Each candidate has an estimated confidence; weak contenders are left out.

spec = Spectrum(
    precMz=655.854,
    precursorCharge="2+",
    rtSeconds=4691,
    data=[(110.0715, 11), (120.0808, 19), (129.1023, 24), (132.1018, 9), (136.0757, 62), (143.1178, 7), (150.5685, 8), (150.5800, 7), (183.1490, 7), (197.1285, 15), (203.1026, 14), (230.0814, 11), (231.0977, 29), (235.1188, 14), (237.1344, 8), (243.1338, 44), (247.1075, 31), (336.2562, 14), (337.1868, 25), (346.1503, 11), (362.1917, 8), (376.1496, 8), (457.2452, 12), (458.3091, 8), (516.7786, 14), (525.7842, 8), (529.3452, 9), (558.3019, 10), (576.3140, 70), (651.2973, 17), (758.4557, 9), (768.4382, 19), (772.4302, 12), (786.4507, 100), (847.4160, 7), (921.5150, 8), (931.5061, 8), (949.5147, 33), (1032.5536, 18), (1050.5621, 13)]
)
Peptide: HPEVLPIYTEL, near certain
Molecular formula: C62H95N13O18 | Matched intensity: 71% | Bonds covered: 7 of 10 | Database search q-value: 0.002 | Measured neutral mass: 1309.693 Da | Residues the ladder does not order: H1-P2, E3-L5
Interpreted peaks: 110.0715 (H immonium), 132.1018 (y1), 136.0757 (Y immonium), 203.1026 (TE-CO internal), 231.0977 (TE internal), 235.1188 (b2), 243.1338 (y2-H2O), 337.1868 (b6++), 346.1503 (b3-H2O), 362.1917 (y3), 516.7786 (b9-H2O++), 525.7842 (b9++), 558.3019 (b5-H2O), 576.3140 (b5), 758.4557 (a7), 768.4382 (b7-H2O), 786.4507 (b7), 921.5150 (a8), 931.5061 (b8-H2O), 949.5147 (b8), 1032.5536 (b9-H2O), 1050.5621 (b9)

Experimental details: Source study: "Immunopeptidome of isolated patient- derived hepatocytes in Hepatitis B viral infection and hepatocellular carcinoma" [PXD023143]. The biological source of the sample is Homo sapiens. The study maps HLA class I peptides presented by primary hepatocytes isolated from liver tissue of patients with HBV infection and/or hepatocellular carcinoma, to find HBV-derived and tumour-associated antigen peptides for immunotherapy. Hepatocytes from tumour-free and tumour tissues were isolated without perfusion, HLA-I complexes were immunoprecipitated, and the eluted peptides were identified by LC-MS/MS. Sample conditions: extract: HLA-I bound peptides (immunoprecipitation). Keep in mind that nobody digested this sample with a protease before measuring it. Instrument and fragmentation method: Orbitrap Fusion Lumos, HCD.